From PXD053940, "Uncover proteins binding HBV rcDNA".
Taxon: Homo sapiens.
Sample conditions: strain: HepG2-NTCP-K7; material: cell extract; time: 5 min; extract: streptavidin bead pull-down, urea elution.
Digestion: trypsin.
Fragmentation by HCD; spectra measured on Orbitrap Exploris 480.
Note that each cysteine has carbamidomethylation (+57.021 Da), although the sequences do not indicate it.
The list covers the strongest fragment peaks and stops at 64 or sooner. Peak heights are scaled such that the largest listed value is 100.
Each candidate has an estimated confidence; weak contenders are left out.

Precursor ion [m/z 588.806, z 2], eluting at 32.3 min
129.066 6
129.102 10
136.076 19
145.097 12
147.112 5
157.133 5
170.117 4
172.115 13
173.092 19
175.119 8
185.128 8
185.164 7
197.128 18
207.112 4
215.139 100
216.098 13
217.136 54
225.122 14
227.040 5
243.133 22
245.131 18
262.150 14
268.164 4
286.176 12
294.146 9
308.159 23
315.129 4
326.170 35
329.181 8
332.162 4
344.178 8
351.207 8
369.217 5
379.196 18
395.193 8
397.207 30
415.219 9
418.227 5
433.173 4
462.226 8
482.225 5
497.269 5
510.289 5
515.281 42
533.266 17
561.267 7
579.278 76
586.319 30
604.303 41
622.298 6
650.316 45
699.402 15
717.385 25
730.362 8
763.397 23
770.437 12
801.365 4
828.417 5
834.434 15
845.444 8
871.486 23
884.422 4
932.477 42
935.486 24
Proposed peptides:
* MLSQLAAAESR | 99%
Mods: none
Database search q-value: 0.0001
Protein: CTTNBP2 N-terminal-like protein (CTTNBP2NL, Q9P2B4)
Taxon: Homo sapiens
Measured neutral mass: 1175.597 Da
Explained peaks: y_1 = 175.12, y_2 = 262.15, y_4 = 462.23, y_5 = 533.27, y_6 = 604.30, y_7 = 717.39, y_8 = 845.44, y_9 = 932.48, b_2 = 245.13, b_3 = 332.16, y_8-NH3 = 828.42, a_2 = 217.14, internal-LSQ = 329.18
Probable co-eluting peptide: EITALAPSTM[+15.9949]K [z=2] - y_1 = 147.11, b_2 = 243.13, y_2 = 294.15, b_3 = 344.18, y_3 = 395.19, b_4 = 415.22, y_4 = 482.23, y_5 = 579.28, y_6 = 650.32, y_7 = 763.40, y_8 = 834.43, y_9 = 935.49